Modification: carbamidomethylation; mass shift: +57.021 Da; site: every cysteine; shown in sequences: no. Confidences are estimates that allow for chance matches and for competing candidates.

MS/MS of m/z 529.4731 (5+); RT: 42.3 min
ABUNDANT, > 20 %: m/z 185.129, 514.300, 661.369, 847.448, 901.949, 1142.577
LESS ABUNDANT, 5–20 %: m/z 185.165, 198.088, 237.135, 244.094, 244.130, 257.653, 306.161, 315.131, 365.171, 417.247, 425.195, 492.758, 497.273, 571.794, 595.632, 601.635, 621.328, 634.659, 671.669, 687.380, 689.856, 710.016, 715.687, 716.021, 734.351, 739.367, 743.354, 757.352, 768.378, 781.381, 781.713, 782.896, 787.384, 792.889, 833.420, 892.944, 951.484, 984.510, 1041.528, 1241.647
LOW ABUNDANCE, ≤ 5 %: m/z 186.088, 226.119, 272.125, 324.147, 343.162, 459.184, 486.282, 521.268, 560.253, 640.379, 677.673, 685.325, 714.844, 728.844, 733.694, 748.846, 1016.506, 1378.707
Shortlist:
#1 ALVGSANEVHTWHVTGHWFPLER (confidence 99%)
Intensity explained: 78%
Backbone bonds with an ion: 19 of 22
Species: Candidatus Nitrospira
Stretches of unproven order: A1-L2, L21-R23
Marked peaks:
y3: 417.247
y4: 514.300
y4 2+: 257.653
y5: 661.369
y6: 847.448
y7: 984.510
y7 2+: 492.758
y8: 1041.528
y8 2+: 521.268
y9: 1142.577
y9 2+: 571.794
y10: 1241.647
y10 2+: 621.328
y11: 1378.707
y11 2+: 689.856
y12 2+: 782.896
y13 2+: 833.420
y14 2+: 901.949
y14 3+: 601.635
y15 2+: 951.484
y15 3+: 634.659
y16 3+: 677.673
y17 3+: 715.687
y18 3+: 739.367
y19 3+: 768.378
y20 3+: 787.384
b2: 185.129
y4-NH3: 497.273
y14-H2O 2+: 892.944
AN internal: 186.088
VGS-H2O internal: 226.119
VH internal: 237.135
NE internal: 244.094
VGS internal: 244.130
ANE internal: 315.131
WH internal: 324.147
NEV internal: 343.162
HTW internal: 425.195
y17 3+ 13C: 716.021

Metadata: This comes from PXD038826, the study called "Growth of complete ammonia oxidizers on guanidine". The material is from Candidatus Nitrospira inopinata. The peptides result from digestion with trypsin. Note that the data were acquired on Q Exactive HF with HCD fragmentation.